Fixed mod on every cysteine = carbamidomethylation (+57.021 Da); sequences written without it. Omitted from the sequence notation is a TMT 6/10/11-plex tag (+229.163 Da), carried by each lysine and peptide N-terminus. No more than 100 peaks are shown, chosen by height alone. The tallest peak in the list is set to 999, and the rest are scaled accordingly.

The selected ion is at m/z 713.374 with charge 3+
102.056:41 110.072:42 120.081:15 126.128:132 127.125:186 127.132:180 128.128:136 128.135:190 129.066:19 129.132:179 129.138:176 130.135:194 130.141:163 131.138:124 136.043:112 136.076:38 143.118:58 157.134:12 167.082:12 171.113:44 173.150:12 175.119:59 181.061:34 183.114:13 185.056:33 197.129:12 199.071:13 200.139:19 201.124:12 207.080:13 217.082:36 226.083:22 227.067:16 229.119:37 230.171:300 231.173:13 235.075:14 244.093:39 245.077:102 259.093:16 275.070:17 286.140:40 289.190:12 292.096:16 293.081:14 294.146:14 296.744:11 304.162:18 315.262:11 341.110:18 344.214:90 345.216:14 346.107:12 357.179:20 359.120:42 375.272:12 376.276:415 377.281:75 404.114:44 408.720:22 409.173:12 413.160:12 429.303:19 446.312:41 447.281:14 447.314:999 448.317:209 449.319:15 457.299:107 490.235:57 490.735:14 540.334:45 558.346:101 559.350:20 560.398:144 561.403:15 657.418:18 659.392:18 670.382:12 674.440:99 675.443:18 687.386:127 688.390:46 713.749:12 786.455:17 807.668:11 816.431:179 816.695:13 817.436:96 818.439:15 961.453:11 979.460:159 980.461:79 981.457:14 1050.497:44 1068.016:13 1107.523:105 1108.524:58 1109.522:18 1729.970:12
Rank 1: NLTEEM(diox)AGLDENIAK, 90%
Modified residues: dioxidation on M6; Calculated mass: 2137.0978 Da; Bond coverage: 12 of 14; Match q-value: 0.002; Order not shown by the fragments: L9-E11
Peak annotations:
  447.314 y2
  376.276 y1
  230.171 cleaved tag
  448.317 y2+i
  130.135 reporter ion
  128.135 reporter ion
  127.125 reporter ion
  127.132 reporter ion
  816.431 b5
  129.132 reporter ion
  129.138 reporter ion
  130.141 reporter ion
  979.460 b6
  560.398 y3
  128.128 reporter ion
  126.128 reporter ion
  687.386 b4
  131.138 reporter ion
  457.299 b2
  1107.523 b8
  245.077 internal-DE
  558.346 b3
  674.440 y4
  817.436 b5+i
  344.214 b1
  980.461 b6+i
  377.281 y1+i
  1108.524 b8+i
  143.118 internal-GL-28
  688.390 b4+i
  540.334 b3-18
  1050.497 b7
  171.113 internal-GL
  359.120 internal-DEN
  102.056 Imm-E
  286.140 internal-GLD
  244.093 internal-EN
  229.119 internal-LD
  217.082 internal-DE-28
  226.083 internal-EN-18
  559.350 b3+i
  357.179 internal-ENI
  129.066 internal-AG
  429.303 a2
  675.443 y4+i
  1109.522 b8+2i
  657.418 y4-17
  659.392 a4
  341.110 internal-DEN-18
  275.070 internal-EM(diox)-18
  786.455 y5-17
  227.067 internal-DE-18
  259.093 internal-EE
  292.096 internal-M(diox)AG
  449.319 y2+2i
  561.403 y3+i
  818.439 b5+2i
  345.216 b1+i
  981.457 b6+2i
  235.075 internal-M(diox)A
  293.081 internal-EM(diox)
  231.173 cleaved tag+i
  207.080 internal-M(diox)A-28
  201.124 internal-LD-28
  961.453 b6-18

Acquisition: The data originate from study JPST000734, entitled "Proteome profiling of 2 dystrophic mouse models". Sample: Mus musculus. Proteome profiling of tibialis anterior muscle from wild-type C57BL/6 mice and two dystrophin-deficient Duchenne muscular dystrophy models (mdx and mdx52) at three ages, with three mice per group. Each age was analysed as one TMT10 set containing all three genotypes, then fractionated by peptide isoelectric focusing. Conditions of this sample: strain: C57BL/6 background; material: tibialis anterior muscle; health: mixed: healthy and Duchenne muscular dystrophy models; time: 80 weeks of age; multiplexed genotypes: wild type, mdx, mdx52 (3 mice each); fraction: IEF fraction 69. The digesting enzyme was trypsin. Acquisition details: instrument Q Exactive, fragmentation HCD.